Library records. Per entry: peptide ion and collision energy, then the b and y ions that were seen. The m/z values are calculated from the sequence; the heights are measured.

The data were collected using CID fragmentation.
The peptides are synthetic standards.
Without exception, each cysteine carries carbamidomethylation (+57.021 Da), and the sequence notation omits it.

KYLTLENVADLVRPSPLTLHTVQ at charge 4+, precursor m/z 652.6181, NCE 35
349.695 (1) (y6^2+)
405.250 (7) (b3)
431.737 (5) (b7^2+)
454.764 (3) (y8^2+)
481.271 (14) (b8^2+)
484.251 (3) (y4)
506.297 (5) (b4)
516.790 (5) (b9^2+)
546.806 (3) (y10^2+)
549.646 (9) (y15^3+)
574.303 (5) (b10^2+)
582.668 (1) (y16^3+)
597.336 (4) (y5)
599.668 (3) (b16^3+)
619.381 (4) (b5)
620.683 (4) (y17^3+)
624.857 (12) (y11^2+)
630.845 (5) (b11^2+)
637.363 (1) (b17^3+)
674.391 (17) (y12^2+)
680.380 (1) (b12^2+)
698.383 (13) (y6)
730.933 (7) (y13^2+)
735.074 (1) (y20^3+)
748.424 (5) (b6)
754.427 (3) (b20^3+)
758.430 (8) (b13^2+)
788.446 (50) (y14^2+)
806.956 (4) (b14^2+)
811.467 (1) (y7)
821.132 (1) (b22^3+)
823.965 (100) (y15^2+)
827.123 (3) (y22^3+)
850.473 (11) (b15^2+)
862.467 (14) (b7)
873.499 (4) (y16^2+)
930.521 (4) (y17^2+)
955.541 (5) (b17^2+)
961.535 (11) (b8)
1092.605 (1) (y10)
1147.599 (1) (b10)

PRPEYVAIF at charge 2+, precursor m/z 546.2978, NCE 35
166.086 (5) (y1)
279.170 (5) (y2)
350.207 (1) (y3)
407.216 (14) (b7^2+)
449.276 (4) (y4)
463.758 (100) (b8^2+)
643.320 (1) (b5)
742.388 (4) (b6)
813.425 (18) (b7)
926.509 (23) (b8)

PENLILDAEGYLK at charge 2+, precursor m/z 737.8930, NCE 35
227.103 (5) (b2)
260.197 (3) (y2)
341.146 (17) (b3)
423.260 (4) (y3)
454.230 (25) (b4)
454.740 (4) (y8^2+)
480.282 (12) (y4)
511.282 (2) (y9^2+)
567.314 (26) (b5)
609.324 (9) (y5)
624.845 (4) (y11^2+)
680.398 (39) (b6)
689.367 (4) (y12^2+)
795.425 (52) (b7)
866.462 (11) (b8)
908.472 (100) (y8)
995.504 (8) (b9)
1021.556 (54) (y9)
1052.526 (3) (b10)
1134.641 (9) (y10)
1215.589 (5) (b11)
1248.683 (23) (y11)
1328.673 (5) (b12)
1377.726 (3) (y12)

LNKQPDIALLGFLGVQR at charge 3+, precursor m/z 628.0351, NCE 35
228.134 (1) (b2)
303.178 (6) (y2)
356.229 (2) (b3)
360.214 (2) (y6^2+)
402.246 (18) (y3)
440.748 (3) (b8^2+)
445.266 (7) (y8^2+)
459.267 (100) (y4)
484.288 (7) (b4)
497.290 (25) (b9^2+)
501.808 (4) (y9^2+)
537.327 (10) (y10^2+)
553.832 (43) (b10^2+)
572.352 (24) (y5)
581.341 (2) (b5)
582.343 (16) (b11^2+)
593.869 (2) (y11^2+)
655.877 (28) (b12^2+)
696.367 (4) (b6)
699.909 (7) (y13^2+)
712.419 (95) (b13^2+)
719.420 (22) (y6)
740.930 (24) (b14^2+)
763.938 (1) (y14^2+)
776.441 (79) (y7)
790.464 (10) (b15^2+)
809.452 (4) (b7)
827.986 (7) (y15^2+)
854.493 (16) (b16^2+)
880.489 (5) (b8)
885.007 (2) (y16^2+)
889.525 (9) (y8)
993.573 (8) (b9)
1002.609 (2) (y9)
1106.657 (1) (b10)
1163.678 (1) (b11)

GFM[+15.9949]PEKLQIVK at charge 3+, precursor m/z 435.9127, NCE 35
205.097 (6) (b2)
352.133 (10) (b3)
359.265 (1) (y3)
429.276 (2) (y7^2+)
474.236 (1) (b8^2+)
477.803 (100) (y8^2+)
487.324 (1) (y4)
551.320 (89) (y9^2+)
580.313 (1) (b10^2+)
624.855 (7) (y10^2+)

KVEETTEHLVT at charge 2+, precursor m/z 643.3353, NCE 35
469.277 (3) (y4)
477.730 (24) (b8^2+)
486.256 (1) (b4)
534.272 (66) (b9^2+)
583.806 (100) (b10^2+)
587.304 (1) (b5)
800.415 (2) (y7)
817.394 (4) (b7)
929.457 (2) (y8)
954.453 (7) (b8)
1058.500 (3) (y9)
1067.537 (5) (b9)
1157.568 (3) (y10)

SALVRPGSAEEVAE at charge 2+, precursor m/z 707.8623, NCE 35
219.098 (3) (y2)
272.160 (2) (b3)
318.166 (2) (y3)
371.229 (2) (b4)
447.209 (2) (y4)
527.330 (19) (b5)
549.283 (13) (b11^2+)
572.286 (5) (y11^2+)
576.251 (3) (y5)
598.817 (53) (b12^2+)
628.828 (6) (y12^2+)
634.336 (100) (b13^2+)
664.346 (4) (y13^2+)
681.404 (3) (b7)
768.436 (1) (b8)
839.473 (2) (b9)
888.395 (17) (y9)
968.516 (4) (b10)
1044.496 (8) (y10)
1097.559 (8) (b11)
1143.564 (1) (y11)
1196.627 (20) (b12)
1267.664 (3) (b13)

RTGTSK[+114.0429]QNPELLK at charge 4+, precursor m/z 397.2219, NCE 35
129.582 (3) (b2^2+)
147.113 (3) (y1)
187.144 (4) (y3^2+)
208.616 (2) (b4^2+)
249.137 (2) (b6^3+)
251.665 (2) (y4^2+)
258.156 (2) (b2)
260.197 (6) (y2)
291.823 (5) (b7^3+)
300.192 (100) (y5^2+)
315.178 (4) (b3)
329.837 (15) (b8^3+)
357.213 (7) (y6^2+)
362.188 (3) (b9^3+)
373.281 (41) (y3)
390.887 (9) (y9^3+)
405.202 (5) (b10^3+)
416.225 (6) (b4)
421.243 (7) (y7^2+)
437.230 (16) (b7^2+)
442.897 (7) (b11^3+)
443.577 (2) (y11^3+)
477.260 (17) (y12^3+)
480.592 (7) (b12^3+)
494.252 (53) (b8^2+)
502.324 (10) (y4)
503.257 (24) (b5)
542.311 (3) (y8^2+)
542.778 (7) (b9^2+)
585.828 (7) (y9^2+)
599.376 (17) (y5)
607.300 (4) (b10^2+)
663.842 (4) (b11^2+)
664.862 (1) (y11^2+)
713.419 (2) (y6)

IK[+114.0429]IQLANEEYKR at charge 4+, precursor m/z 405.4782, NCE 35
175.119 (1) (y1)
178.618 (1) (b2^2+)
233.642 (3) (y3^2+)
235.160 (1) (b3^2+)
242.126 (4) (y5^3+)
298.164 (1) (y4^2+)
299.190 (11) (b4^2+)
303.819 (5) (y7^3+)
356.229 (15) (b2)
362.685 (3) (y5^2+)
384.200 (6) (y9^3+)
391.250 (23) (b6^2+)
419.706 (30) (y6^2+)
421.895 (15) (y10^3+)
455.225 (85) (y7^2+)
466.277 (1) (y3)
469.313 (4) (b3)
502.607 (53) (y11^3+)
511.767 (100) (y8^2+)
575.796 (6) (y9^2+)
597.372 (12) (b4)
632.338 (4) (y10^2+)
710.456 (2) (b5)

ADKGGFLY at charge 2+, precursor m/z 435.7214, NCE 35
182.081 (57) (y1)
187.071 (4) (b2)
295.165 (9) (y2)
315.166 (2) (b3)
345.184 (4) (b7^2+)
556.277 (4) (y5)
576.278 (11) (b6)
684.372 (12) (y6)
689.362 (100) (b7)
799.398 (2) (y7)

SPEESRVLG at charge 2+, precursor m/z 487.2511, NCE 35
185.092 (11) (b2)
189.123 (11) (y2)
222.650 (2) (y4^2+)
288.192 (1) (y3)
314.135 (10) (b3)
343.659 (5) (b6^2+)
393.193 (35) (b7^2+)
395.209 (5) (y7^2+)
443.177 (13) (b4)
444.293 (61) (y4)
449.735 (100) (b8^2+)
530.209 (4) (b5)
531.325 (24) (y5)
660.367 (26) (y6)
686.310 (8) (b6)
785.379 (48) (b7)
789.410 (25) (y7)

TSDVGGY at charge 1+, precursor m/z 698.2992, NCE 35
239.103 (7) (y2)
296.124 (12) (y3)
304.114 (59) (b3)
395.193 (32) (y4)
403.182 (96) (b4)
460.204 (80) (b5)
510.219 (36) (y5)
517.225 (100) (b6)
597.251 (4) (y6)

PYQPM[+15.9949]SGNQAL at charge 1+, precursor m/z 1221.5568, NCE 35
389.182 (2) (b3)
486.235 (2) (b4)
589.294 (3) (y6)
633.270 (4) (b5)
736.329 (1) (y7)
777.324 (4) (b7)
833.382 (100) (y8)
891.367 (9) (b8)
961.441 (8) (y9)
1019.425 (15) (b9)
1090.462 (27) (b10)

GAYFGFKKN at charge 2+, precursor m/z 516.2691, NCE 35
261.156 (10) (y2)
268.663 (2) (y4^2+)
292.129 (28) (b3)
297.174 (1) (y5^2+)
370.708 (26) (y6^2+)
386.195 (7) (b7^2+)
389.251 (7) (y3)
439.198 (11) (b4)
450.242 (7) (b8^2+)
452.240 (100) (y7^2+)
487.758 (14) (y8^2+)
496.219 (8) (b5)
536.319 (9) (y4)
593.341 (69) (y5)
643.287 (14) (b6)
740.409 (45) (y6)
771.382 (10) (b7)
899.477 (31) (b8)
903.472 (7) (y7)